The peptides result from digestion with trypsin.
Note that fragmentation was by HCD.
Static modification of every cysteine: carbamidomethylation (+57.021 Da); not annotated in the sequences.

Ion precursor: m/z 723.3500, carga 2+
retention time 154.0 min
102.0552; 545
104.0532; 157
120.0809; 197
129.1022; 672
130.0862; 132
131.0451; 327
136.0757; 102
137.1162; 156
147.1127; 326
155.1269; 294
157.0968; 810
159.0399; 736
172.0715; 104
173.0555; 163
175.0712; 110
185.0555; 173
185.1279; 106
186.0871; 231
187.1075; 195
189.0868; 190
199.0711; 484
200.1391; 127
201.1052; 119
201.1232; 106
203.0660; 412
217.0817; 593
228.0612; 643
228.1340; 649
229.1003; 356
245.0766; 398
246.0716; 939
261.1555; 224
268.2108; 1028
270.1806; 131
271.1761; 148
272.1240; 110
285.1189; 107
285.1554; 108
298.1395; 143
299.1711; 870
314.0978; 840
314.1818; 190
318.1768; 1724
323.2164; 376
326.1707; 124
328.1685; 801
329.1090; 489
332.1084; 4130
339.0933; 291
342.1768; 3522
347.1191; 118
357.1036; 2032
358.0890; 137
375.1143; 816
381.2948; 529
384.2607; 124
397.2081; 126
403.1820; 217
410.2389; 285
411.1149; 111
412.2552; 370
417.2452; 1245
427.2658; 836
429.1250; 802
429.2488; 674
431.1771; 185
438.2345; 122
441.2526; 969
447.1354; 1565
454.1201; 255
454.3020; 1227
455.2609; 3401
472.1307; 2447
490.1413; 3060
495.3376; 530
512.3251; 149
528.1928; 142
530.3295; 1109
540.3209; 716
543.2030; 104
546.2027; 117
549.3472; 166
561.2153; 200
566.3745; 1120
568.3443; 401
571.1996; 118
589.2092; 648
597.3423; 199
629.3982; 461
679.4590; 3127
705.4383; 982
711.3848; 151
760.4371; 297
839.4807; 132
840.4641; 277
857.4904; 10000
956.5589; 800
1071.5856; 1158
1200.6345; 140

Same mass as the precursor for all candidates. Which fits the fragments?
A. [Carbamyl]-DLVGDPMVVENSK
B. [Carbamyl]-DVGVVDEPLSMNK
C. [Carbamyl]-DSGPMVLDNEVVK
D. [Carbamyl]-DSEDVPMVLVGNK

Best fit: D

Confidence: near certain
Identified fragments: E immonium at 102.0552, M immonium at 104.0532, y1-H2O at 129.1022, y1-NH3 at 130.0862, a1 at 131.0451, y1 at 147.1127, int(VG) at 157.0968, b1 at 159.0399, int(GN) at 172.0715, int(SE-CO) at 189.0868, int(SE-H2O) at 199.0711, int(PM-CO) at 201.1052, int(SE) at 217.0817, b2-H2O at 228.0612, int(PM) at 229.1003, int(ED) at 245.0766, b2 at 246.0716, y2 at 261.1555, int(LVG) at 270.1806, int(SED-H2O) at 314.0978, y3 at 318.1768, int(VPM) at 328.1685, int(SED) at 332.1084, a3 at 347.1191, b3-H2O at 357.1036, b3 at 375.1143, y4 at 417.2452, y8^2 at 429.2488, int(SEDV) at 431.1771, int(PMVL) at 441.2526, b4-H2O at 472.1307, b4 at 490.1413, y5 at 530.3295, int(PMVLV) at 540.3209, a5 at 561.2153, b5-H2O at 571.1996, b5 at 589.2092, int(PMVLVG) at 597.3423, y6 at 629.3982, y7 at 760.4371, y8-NH3 at 840.4641, y8 at 857.4904, y9 at 956.5589, y10 at 1071.5856, y11 at 1200.6345